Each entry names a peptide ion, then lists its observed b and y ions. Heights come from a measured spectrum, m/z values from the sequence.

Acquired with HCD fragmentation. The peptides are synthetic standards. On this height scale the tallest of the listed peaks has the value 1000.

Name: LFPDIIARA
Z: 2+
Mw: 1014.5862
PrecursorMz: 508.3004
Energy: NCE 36
peaks:
  246.156: 40  # y2
  261.160: 60  # b2
  317.193: 190  # y3
  378.224: 270  # y7(2+)
  430.277: 460  # y4
  451.758: 10  # y8(2+)
  543.361: 740  # y5
  658.388: 810  # y6
  755.441: 1000  # y7
  902.509: 60  # y8

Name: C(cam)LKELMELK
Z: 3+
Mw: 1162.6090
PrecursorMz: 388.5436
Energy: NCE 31
peaks:
  147.113: 1000  # y1
  260.197: 860  # y2
  274.122: 260  # b2
  389.239: 370  # y3
  402.217: 80  # b3
  445.754: 60  # y7(2+)
  520.280: 560  # y4
  531.260: 530  # b4
  633.364: 130  # y5
  644.344: 230  # b5
  762.407: 140  # y6

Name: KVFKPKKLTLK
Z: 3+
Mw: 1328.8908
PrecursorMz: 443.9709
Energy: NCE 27
peaks:
  147.113: 352  # y1
  228.171: 42  # b2
  260.197: 56  # y2
  301.715: 28  # y5(2+)
  361.245: 42  # y3
  364.745: 56  # b6(2+)
  375.239: 28  # b3
  414.289: 155  # y7(2+)
  428.792: 28  # b7(2+)
  474.329: 85  # y4
  478.337: 127  # y8(2+)
  485.334: 28  # b8(2+)
  503.334: 56  # b4
  535.858: 42  # b9(2+)
  551.871: 662  # y9(2+)
  592.400: 310  # b10(2+)
  600.387: 28  # b5
  601.405: 1000  # y10(2+)
  602.424: 225  # y5
  728.482: 14  # b6
  730.519: 14  # y6
  827.571: 254  # y7
  955.666: 14  # y8

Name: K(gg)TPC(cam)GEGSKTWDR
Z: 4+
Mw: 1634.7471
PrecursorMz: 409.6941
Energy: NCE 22
peaks:
  172.600: 10  # b2(2+)
  175.119: 30  # y1
  289.140: 10  # y4(2+)
  344.193: 110  # b2
  353.188: 10  # y5(2+)
  396.704: 10  # y6(2+)
  425.214: 230  # y7(2+)
  431.528: 1000  # y11(3+)
  476.225: 30  # y3
  489.736: 50  # y8(2+)
  518.246: 460  # y9(2+)
  577.273: 50  # y4
  598.262: 210  # y10(2+)
  601.276: 20  # b4
  646.788: 460  # y11(2+)
  658.298: 20  # b5
  849.421: 10  # y7

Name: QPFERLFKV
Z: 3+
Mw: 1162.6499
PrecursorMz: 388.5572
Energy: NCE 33
peaks:
  118.086: 625  # y1
  226.119: 23  # b2
  246.181: 295  # y2
  331.721: 114  # y5(2+)
  386.211: 91  # b6(2+)
  396.242: 170  # y6(2+)
  459.745: 852  # b7(2+)
  469.777: 273  # y7(2+)
  518.303: 375  # y8(2+)
  523.793: 1000  # b8(2+)
  791.477: 136  # y6
  918.483: 125  # b7
  938.546: 136  # y7

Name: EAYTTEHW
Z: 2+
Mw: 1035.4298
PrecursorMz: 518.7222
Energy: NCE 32
peaks:
  201.087: 250  # b2
  205.097: 830  # y1
  342.156: 920  # y2
  471.199: 200  # y3
  572.246: 700  # y4
  673.294: 1000  # y5
  836.357: 360  # y6

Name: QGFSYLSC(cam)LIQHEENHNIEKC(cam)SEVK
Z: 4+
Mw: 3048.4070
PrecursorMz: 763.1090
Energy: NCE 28
peaks:
  147.113: 254  # y1
  186.087: 159  # b2
  246.181: 428  # y2
  333.156: 222  # b3
  622.309: 238  # y10(2+)
  665.318: 79  # y16(3+)
  679.330: 175  # y11(2+)
  750.381: 254  # y6
  756.356: 190  # y18(3+)
  785.367: 1000  # y19(3+)
  808.373: 190  # y13(2+)
  823.062: 857  # y20(3+)
  863.393: 79  # b21(3+)
  876.902: 413  # y14(2+)
  877.416: 810  # y21(3+)
  879.424: 302  # y7
  906.427: 428  # y22(3+)
  940.931: 222  # y15(2+)
  955.450: 159  # y23(3+)
  974.457: 175  # y24(3+)
  992.508: 159  # y8
  997.473: 397  # y16(2+)
  1054.016: 238  # y17(2+)
  1134.031: 127  # y18(2+)
  1177.547: 254  # y19(2+)
  1234.089: 127  # y20(2+)

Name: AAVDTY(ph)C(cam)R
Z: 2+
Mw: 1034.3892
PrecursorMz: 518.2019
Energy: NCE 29
peaks:
  143.081: 190  # b2
  175.119: 20  # y1
  242.150: 70  # b3
  335.150: 40  # y2
  340.117: 30  # y4(2+)
  357.177: 30  # b4
  397.631: 40  # y5(2+)
  447.165: 140  # y6(2+)
  482.683: 20  # y7(2+)
  578.179: 120  # y3
  679.227: 370  # y4
  794.254: 1000  # y5
  893.322: 300  # y6
  964.359: 20  # y7

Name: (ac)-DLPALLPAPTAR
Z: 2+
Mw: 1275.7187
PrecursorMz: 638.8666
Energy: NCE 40
peaks:
  175.119: 110  # y1
  246.156: 20  # y2
  271.129: 70  # b2
  306.677: 10  # y6(2+)
  368.182: 400  # b3
  439.219: 240  # b4
  444.257: 80  # y4
  515.294: 30  # y5
  552.303: 30  # b5
  612.346: 1000  # y6
  725.430: 230  # y7
  838.515: 120  # y8
  909.552: 80  # y9
  1006.604: 80  # y10

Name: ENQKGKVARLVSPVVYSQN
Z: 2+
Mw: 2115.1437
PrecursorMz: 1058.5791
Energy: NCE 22
peaks:
  244.093: 33  # b2
  261.119: 100  # y2
  348.151: 100  # y3
  500.246: 33  # b4
  511.215: 300  # y4
  610.283: 133  # y5
  685.363: 100  # b6
  753.941: 67  # b14(2+)
  784.431: 67  # b7
  803.475: 500  # b15(2+)
  806.404: 367  # y7
  855.468: 67  # b8
  873.007: 67  # y16(2+)
  885.007: 833  # b16(2+)
  893.436: 433  # y8
  928.523: 333  # b17(2+)
  937.036: 100  # y17(2+)
  992.552: 1000  # b18(2+)
  994.058: 200  # y18(2+)
  1011.569: 100  # b9
  1124.653: 33  # b10
  1223.722: 400  # b11
  1261.690: 33  # y11
  1310.754: 200  # b12
  1332.727: 100  # y12
  1431.795: 67  # y13
  1506.875: 100  # b14
  1605.943: 133  # b15
  1616.912: 67  # y15

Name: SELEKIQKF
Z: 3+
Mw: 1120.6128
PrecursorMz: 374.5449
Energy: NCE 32
peaks:
  166.086: 1000  # y1
  217.082: 510  # b2
  294.181: 630  # y2
  330.166: 40  # b3
  332.213: 160  # y5(2+)
  396.734: 50  # y6(2+)
  422.240: 190  # y3
  453.276: 170  # y7(2+)
  535.324: 160  # y4
  663.419: 380  # y5
  792.461: 230  # y6